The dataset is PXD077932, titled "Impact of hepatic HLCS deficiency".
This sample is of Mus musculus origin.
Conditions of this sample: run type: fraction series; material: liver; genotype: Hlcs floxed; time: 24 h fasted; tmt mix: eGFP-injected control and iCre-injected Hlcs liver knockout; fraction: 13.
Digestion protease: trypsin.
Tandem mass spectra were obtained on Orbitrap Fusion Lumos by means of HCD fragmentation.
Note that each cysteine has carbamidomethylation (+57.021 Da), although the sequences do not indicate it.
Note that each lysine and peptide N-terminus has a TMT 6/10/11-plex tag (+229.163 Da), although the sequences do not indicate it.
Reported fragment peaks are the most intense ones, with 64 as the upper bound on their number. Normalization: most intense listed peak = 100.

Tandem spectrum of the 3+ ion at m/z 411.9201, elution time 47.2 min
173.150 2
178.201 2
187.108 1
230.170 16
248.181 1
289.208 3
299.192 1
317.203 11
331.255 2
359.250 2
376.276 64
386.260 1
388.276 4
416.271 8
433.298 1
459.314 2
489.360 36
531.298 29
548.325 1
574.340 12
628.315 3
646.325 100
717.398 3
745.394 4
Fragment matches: 376.276 is y1 +K; 489.360 is y2 +I; 317.203 is b1 +S; 416.271 is b2 +V; 531.298 is b3 +D; 646.325 is b4 +D; 745.394 is b5 +V; 359.250 is y1-NH3; 628.315 is b4-H2O; 289.208 is a1; 388.276 is a2; 717.398 is a5; 230.170 is intact tag
Best candidate: SVDDVIK
Confidence in the match: confident
PTMs: only the fixed ones; Chemical formula: C49[13C]8H98N10[15N]2O17; Calculated mass: 1232.7382 Da; Intensity explained: 91%; Bonds covered: 6 of 6; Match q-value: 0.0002; Protein's organism: Mus musculus; Order not fixed by the main ion series: none